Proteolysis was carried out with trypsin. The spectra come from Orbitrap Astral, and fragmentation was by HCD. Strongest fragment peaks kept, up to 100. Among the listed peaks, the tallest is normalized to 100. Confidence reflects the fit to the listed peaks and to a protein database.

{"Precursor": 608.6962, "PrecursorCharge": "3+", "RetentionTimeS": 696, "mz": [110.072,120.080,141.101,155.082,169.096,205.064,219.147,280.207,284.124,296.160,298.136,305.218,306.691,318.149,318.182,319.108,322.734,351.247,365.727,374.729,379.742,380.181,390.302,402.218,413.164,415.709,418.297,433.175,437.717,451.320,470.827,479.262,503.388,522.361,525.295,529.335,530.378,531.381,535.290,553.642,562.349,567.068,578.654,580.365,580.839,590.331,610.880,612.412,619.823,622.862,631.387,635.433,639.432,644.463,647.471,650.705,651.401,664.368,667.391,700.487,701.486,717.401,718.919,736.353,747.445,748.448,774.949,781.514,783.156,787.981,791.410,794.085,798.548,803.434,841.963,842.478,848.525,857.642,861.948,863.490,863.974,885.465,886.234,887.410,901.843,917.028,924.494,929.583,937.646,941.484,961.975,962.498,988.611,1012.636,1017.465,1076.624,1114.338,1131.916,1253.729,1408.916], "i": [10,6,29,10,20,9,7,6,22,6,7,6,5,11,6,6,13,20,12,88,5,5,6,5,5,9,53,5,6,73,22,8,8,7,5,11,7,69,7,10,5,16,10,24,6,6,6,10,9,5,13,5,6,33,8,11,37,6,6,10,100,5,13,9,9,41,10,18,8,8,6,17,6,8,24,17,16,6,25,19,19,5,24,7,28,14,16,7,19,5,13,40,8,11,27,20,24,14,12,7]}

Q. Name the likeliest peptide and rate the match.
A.
#1 (tmtpro)-ILLGM(ox)LDPAEK(tmtpro), 99%

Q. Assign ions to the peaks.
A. b4 701.49, y4 2+ 374.73, y1 451.32, b2 531.38, b1 418.30, y4 748.45, y3 651.40, b3 644.46, y2 580.37, DPA internal 284.12, b7 1076.62, y5 863.49, b5 848.53, y4-H2O 2+ 365.73, LGM(ox) internal 318.15, b7-CH4SO 1012.64, a2 503.39, PAE internal 298.14, a1 390.30, DPAE internal 413.16, y2-H2O 562.35, GM(ox)LD internal 433.18